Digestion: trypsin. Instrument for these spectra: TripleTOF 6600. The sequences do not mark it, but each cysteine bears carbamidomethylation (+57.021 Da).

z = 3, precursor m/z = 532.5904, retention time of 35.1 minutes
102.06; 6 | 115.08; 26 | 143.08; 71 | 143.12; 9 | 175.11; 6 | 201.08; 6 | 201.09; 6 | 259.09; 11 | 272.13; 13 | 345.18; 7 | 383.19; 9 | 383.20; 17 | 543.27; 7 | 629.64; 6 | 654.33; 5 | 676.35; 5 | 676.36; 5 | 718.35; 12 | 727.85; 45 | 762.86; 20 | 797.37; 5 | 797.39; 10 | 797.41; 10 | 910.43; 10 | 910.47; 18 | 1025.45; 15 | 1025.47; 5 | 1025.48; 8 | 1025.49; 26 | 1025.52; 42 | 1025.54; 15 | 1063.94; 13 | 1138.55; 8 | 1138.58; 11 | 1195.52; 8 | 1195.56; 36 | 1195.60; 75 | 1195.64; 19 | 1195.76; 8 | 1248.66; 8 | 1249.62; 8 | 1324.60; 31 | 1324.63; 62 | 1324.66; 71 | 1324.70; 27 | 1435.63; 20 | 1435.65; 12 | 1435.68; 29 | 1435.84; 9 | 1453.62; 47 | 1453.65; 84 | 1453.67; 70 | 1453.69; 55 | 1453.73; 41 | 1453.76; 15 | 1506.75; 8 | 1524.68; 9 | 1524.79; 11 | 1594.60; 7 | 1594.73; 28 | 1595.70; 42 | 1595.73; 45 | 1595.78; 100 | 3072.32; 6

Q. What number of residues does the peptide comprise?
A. A total of 14 residues.

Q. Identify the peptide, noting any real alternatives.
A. AAEEGIDIDESKYR
Reliability: 99%

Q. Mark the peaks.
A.
m/z 102.06: imm. E
m/z 143.08: b2
m/z 272.13: b3
m/z 718.35: y12-H2O²⁺
m/z 762.86: y13²⁺
m/z 797.37: y6
m/z 910.47: y7
m/z 1025.45: b10-H2O
m/z 1025.49: y8
m/z 1138.58: y9
m/z 1195.60: y10
m/z 1324.63: y11
m/z 1435.68: y12-H2O
m/z 1453.67: y12

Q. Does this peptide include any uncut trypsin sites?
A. Yes, 1: after K12.

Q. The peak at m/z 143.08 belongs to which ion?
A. The ion observed at m/z 143.08 is b2. It represents the first 2 residues (AA), charge 1+.

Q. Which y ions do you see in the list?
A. y6, y7, y8, y9, y10, y11, y12 and y13.

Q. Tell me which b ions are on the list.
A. b2 and b3.